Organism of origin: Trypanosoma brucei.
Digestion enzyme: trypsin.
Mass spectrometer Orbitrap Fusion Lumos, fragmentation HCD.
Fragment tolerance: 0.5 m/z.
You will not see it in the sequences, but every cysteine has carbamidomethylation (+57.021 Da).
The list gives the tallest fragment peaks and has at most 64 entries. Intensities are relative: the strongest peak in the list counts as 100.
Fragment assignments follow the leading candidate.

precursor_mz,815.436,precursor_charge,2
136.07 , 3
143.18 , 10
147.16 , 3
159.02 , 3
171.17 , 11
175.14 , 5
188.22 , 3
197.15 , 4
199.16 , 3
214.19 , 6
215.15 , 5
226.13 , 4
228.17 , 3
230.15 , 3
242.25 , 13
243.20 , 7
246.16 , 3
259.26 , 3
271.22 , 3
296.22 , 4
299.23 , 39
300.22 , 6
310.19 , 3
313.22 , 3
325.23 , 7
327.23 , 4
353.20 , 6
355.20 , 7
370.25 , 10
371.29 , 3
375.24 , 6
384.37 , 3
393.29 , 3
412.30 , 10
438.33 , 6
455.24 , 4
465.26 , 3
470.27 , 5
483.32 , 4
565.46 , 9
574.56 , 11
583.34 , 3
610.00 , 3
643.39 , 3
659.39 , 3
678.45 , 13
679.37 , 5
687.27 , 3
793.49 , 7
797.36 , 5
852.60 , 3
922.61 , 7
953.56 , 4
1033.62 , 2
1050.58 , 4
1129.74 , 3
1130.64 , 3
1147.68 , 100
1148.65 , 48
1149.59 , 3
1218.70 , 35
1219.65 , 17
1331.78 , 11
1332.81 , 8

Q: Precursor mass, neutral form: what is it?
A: First m/z − 1.00728, then × 2: 1628.857 Da.

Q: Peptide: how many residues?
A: 15 residues in total.

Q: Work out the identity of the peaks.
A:
y1 +R	175.14
y2 +A	246.16
y3 +F	393.29
y5 +TA	565.46
y6 +I	678.45
y7 +D	793.49
y8 +E	922.61
y9 +Q	1050.58
y10 +P	1147.68
y10²⁺	574.56
y11 +A	1218.70
y11²⁺	610.00
y12 +I	1331.78
b2 +GL	171.17
b3 +Q	299.23
b4 +I	412.30
b5 +A	483.32
y2-H2O	228.17
y3-H2O	375.24
y9-NH3	1033.62
y10-NH3	1130.64
b5-H2O	465.26
a2	143.18
a3	271.22
a4	384.37
y6 isotope	679.37
y10 isotope	1148.65
y11 isotope	1219.65
y12 isotope	1332.81

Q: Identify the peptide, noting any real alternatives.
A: GLQIAPQEDITAFAR (99%)

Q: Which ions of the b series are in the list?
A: b2, b3, b4 and b5.